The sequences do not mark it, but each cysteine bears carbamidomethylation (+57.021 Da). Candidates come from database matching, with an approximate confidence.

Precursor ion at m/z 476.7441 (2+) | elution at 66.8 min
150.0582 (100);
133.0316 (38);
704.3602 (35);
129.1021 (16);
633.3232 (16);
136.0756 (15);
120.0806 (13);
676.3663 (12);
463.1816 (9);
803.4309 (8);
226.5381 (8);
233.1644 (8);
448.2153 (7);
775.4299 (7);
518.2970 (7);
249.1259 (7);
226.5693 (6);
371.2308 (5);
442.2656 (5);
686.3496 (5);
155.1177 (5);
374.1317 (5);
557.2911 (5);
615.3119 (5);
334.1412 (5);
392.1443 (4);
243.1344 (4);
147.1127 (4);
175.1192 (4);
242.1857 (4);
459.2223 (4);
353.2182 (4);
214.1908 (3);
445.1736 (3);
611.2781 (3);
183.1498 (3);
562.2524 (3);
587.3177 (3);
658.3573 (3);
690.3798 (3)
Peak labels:
150.0582: y1 +M
249.1259: y2 +V
242.1857: b2 +KL
371.2308: b3 +E
518.2970: b4 +F
633.3232: b5 +D
704.3602: b6 +A
803.4309: b7 +V
353.2182: b3-H2O
615.3119: b5-H2O
686.3496: b6-H2O
214.1908: a2
676.3663: a6
775.4299: a7
243.1344: internal-LE
334.1412: internal-FDA
374.1317: internal-EFD-H2O
392.1443: internal-EFD
463.1816: internal-EFDA
120.0806: immonium F
Best match: KLEFDAVM (near certain)
Mods: none | Formula: C43H69N9O13S | Intensity explained: 64% | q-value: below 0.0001 | Protein match: L-glutamate gamma-semialdehyde dehydrogenase (Ferpe_1995, H9UEV0) | Residues: 120-127 | Neutral mass: 951.474 Da | Termini: one end was not made by the enzyme | Order not shown by the fragments: K1-L2

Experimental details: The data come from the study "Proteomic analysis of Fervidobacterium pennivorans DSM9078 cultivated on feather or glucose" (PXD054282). The sample material stems from Fervidobacterium pennivorans DSM 9078. Sample conditions: strain: DSM 9078; genome: CP003260. The digestion used trypsin. The spectra were recorded on Orbitrap Exploris 480.